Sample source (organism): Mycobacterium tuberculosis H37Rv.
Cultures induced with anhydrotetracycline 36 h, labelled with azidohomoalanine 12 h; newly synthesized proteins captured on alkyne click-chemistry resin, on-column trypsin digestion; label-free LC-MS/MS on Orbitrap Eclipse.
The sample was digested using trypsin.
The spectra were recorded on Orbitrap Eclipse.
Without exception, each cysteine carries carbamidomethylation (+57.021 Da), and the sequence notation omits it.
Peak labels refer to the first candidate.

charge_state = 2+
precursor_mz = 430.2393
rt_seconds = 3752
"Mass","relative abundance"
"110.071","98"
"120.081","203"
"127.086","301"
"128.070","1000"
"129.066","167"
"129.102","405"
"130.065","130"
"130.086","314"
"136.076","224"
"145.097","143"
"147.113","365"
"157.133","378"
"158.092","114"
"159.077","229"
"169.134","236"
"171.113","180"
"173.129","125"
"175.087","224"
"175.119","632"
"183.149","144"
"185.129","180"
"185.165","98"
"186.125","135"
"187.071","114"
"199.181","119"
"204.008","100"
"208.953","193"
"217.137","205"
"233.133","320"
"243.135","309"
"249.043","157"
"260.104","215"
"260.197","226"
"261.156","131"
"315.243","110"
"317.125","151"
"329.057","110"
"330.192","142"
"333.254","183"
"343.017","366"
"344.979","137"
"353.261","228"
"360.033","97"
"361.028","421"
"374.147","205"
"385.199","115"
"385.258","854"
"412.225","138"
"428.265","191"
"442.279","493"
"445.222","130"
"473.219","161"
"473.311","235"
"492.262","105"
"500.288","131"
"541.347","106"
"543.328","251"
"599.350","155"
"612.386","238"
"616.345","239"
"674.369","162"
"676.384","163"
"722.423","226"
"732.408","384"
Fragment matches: y1-NH3+ at 158.092, y1+ at 175.119, a2+ at 233.133, y3+ at 385.258, y4+ at 500.288, y5+ at 599.350
Plausible peptides:
  M[Oxidation]LVDPLR - probable
Molecular formula: C37H66N10O11S | Error: +0.8 ppm | Share of listed intensity explained: 15% | Backbone bonds with an ion: 4 of 6 | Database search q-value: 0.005 | Taxon: Mycobacterium tuberculosis | Residues the ladder does not order: M1-L2, P5-L6